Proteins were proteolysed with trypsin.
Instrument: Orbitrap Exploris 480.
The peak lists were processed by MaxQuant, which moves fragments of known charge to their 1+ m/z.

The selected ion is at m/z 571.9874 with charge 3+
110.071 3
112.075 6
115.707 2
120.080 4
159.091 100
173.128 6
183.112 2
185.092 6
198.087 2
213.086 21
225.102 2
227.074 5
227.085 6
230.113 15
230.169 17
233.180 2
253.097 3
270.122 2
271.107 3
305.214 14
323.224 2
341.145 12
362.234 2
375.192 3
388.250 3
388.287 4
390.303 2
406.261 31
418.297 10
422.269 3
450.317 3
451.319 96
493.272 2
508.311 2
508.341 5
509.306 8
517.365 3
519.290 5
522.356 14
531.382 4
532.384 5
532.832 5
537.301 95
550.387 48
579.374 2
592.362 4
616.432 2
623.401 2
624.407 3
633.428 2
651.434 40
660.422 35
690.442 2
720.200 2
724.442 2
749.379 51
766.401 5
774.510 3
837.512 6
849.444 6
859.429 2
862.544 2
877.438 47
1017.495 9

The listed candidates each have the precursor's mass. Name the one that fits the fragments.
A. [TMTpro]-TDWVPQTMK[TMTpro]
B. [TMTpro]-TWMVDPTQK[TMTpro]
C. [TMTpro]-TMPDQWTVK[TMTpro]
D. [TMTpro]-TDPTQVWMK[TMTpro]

C, sequence [TMTpro]-TMPDQWTVK[TMTpro]. Matching b and y ions: 2 for A, 3 for B, 8 for C and 2 for D.

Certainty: 0.99
Peak identities:
mz,ion
159.091,immonium W
185.092,int(PD-CO)
213.086,int(PD)
305.214,cleaved tag
341.145,int(PDQ)
406.261,b1
451.319,y1
509.306,a2
519.290,b2-H2O
537.301,b2
550.387,y2
633.428,y3-H2O
651.434,y3
749.379,b4
837.512,y4
849.444,a5
859.429,b5-H2O
877.438,b5